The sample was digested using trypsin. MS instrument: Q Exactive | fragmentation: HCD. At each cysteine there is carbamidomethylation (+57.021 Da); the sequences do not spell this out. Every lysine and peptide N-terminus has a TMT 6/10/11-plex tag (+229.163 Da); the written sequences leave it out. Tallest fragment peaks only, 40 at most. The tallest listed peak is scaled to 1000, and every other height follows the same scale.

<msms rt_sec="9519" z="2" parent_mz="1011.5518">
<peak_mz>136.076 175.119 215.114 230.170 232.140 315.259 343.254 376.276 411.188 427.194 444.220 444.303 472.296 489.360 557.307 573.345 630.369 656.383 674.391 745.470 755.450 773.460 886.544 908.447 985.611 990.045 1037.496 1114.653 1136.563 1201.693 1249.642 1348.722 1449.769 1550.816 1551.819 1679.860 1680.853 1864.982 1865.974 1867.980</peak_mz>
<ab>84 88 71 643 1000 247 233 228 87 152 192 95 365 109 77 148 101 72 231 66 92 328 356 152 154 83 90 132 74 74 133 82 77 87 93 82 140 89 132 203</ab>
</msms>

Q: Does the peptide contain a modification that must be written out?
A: The answer is no.

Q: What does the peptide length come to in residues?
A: Residues: 16.

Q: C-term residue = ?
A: R = arginine.

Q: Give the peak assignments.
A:
m/z 232.14: y2
m/z 230.17: tag ion
m/z 472.30: b2
m/z 886.54: b6
m/z 773.46: b5
m/z 315.26: a1
m/z 343.25: b1
m/z 674.39: b4
m/z 444.22: y4
m/z 985.61: b7
m/z 427.19: y4-NH3
m/z 908.45: y8
m/z 573.35: b3
m/z 1680.85: y15 isotope
m/z 1249.64: y11
m/z 1114.65: b8
m/z 444.30: a2
m/z 1551.82: y14 isotope
m/z 755.45: b5-H2O
m/z 1037.50: y9
m/z 175.12: y1
m/z 1550.82: y14
m/z 136.08: Y immonium
m/z 1348.72: y12
m/z 1679.86: y15
m/z 557.31: y5
m/z 1449.77: y13
m/z 1136.56: y10
m/z 1201.69: b9
m/z 656.38: b4-H2O
m/z 215.11: y2-NH3
m/z 745.47: a5

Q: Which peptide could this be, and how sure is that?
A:
- LETTVLVESYTLPDGR - firm, 99%

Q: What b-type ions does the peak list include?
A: b1, b2, b3, b4, b5, b6, b7, b8 and b9.

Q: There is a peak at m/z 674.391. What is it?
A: The m/z 674.391 peak is b4, meaning the first 4 residues (LETT), charge 1+.